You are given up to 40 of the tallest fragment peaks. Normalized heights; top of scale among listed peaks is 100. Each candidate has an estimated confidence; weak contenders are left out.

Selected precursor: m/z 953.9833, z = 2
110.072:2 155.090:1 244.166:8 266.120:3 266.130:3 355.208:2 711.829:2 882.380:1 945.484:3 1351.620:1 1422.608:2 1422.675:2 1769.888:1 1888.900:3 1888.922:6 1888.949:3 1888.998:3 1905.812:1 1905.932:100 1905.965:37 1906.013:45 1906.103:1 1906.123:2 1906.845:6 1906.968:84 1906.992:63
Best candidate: HQSQC(+57.02)QLQNLNALQPK
Chance of being right: 90%
PTMs: carbamidomethylation on C5
Formula: C79H131N27O26S
Mass error: +2.2 ppm
Matched intensity: 6%
Backbone bonds with an ion: 6 of 15
Neutral mass: 1905.952 Da
Order not shown by the fragments: S3-L7, Q8-N11, L13-Q14, P15-K16
Annotation:
H immonium 110.072
y2 244.166
b2 266.120
b12++ 711.829
b7 882.380
p-NH3++ 945.484
b11 1351.620
b12 1422.675
y15 1769.888

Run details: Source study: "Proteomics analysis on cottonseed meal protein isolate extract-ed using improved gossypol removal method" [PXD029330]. Sample species: Gossypium hirsutum. Conditions of this sample: material: cottonseed meal protein isolate; treatment: gossypol removal (phosphoric acid in ethanol). Protein cleavage by trypsin. MS instrument: TripleTOF 6600.